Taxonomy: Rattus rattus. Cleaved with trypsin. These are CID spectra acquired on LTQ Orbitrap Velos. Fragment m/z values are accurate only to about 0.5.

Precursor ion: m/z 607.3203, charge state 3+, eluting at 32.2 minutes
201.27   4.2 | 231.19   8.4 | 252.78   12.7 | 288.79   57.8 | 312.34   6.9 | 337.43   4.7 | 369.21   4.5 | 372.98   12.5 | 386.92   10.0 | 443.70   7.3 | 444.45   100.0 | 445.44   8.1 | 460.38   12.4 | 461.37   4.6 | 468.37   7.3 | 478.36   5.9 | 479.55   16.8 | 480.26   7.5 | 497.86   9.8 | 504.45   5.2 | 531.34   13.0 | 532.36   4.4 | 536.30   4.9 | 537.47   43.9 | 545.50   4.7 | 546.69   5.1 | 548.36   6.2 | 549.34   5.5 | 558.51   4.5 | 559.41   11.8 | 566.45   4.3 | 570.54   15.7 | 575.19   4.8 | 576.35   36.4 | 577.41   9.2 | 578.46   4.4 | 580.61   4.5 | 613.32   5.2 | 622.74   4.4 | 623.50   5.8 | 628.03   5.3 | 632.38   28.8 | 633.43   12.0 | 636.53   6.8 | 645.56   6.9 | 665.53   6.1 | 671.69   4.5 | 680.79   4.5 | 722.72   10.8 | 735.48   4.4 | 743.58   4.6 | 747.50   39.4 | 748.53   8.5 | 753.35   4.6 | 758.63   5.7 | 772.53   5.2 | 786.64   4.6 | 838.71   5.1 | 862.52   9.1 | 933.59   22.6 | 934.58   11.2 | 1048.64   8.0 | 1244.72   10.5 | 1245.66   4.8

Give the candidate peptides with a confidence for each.
[iTRAQ8plex]-RDPVDADDTATALR (near certain)

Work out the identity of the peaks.
y4 (460.38), y5 (531.34), y6 (632.38), y7 (747.50), y8 (862.52), y9 (933.59), y10 (1048.64), y12 (1244.72), b2 (576.35), b2^2 (288.79), b3^2 (337.43), b4 (772.53), b4^2 (386.92), b5^2 (444.45), b7^2 (537.47), b2-17 (559.41), b9-18^2 (636.53), b11-18^2 (722.72), a2 (548.36), y5+i (532.36), b2+i (577.41), y6+i (633.43), y7+i (748.53), y9+i (934.58), y12+i (1245.66)

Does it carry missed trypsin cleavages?
Cleavage was missed after R1, for a total of 1.

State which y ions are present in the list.
y4, y5, y6, y7, y8, y9, y10 and y12.

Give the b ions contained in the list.
b2, b3, b4, b5 and b7.

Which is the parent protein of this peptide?
Nudix hydrolase 7 (Nudt7, D3ZV74, Rattus norvegicus), residues 137 to 150; it is shared, with other genes numbering 1.